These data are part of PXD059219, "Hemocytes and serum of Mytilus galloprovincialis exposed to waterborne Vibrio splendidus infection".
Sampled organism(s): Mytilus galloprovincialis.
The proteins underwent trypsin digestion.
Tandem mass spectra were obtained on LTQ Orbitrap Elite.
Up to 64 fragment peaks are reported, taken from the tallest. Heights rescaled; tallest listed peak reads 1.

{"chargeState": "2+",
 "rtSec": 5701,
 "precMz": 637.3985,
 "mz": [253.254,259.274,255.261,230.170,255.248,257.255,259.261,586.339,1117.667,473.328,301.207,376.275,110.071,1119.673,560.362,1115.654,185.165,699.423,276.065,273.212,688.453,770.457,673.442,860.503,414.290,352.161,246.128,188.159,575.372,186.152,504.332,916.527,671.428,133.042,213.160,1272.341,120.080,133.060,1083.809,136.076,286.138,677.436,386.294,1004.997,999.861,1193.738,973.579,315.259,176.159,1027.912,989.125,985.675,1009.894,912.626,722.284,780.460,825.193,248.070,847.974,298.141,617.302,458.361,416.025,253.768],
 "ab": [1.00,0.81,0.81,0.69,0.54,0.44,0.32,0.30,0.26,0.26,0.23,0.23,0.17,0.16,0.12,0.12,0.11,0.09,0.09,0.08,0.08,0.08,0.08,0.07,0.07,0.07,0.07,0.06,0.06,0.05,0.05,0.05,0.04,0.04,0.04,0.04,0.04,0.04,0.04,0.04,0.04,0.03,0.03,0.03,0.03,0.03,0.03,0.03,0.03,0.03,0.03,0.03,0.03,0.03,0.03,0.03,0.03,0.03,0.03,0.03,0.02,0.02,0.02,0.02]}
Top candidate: [TMT6plex]-ALGDLAQK[TMT6plex] [uncertain] or [TMT6plex]-AIGDLAQK[TMT6plex] [uncertain]
Precursor neutral mass: 1272.782 Da
Labelled peaks (best match): cleaved tag at 230.170; a1 at 273.212; b1 at 301.207; y1 at 376.275; a2 at 386.294; b2 at 414.290; y2 at 504.332; y3 at 575.372; b4 at 586.339; y4-NH3 at 671.428; y4 at 688.453; b5 at 699.423; b6 at 770.457; y6 at 860.503; y7 at 973.579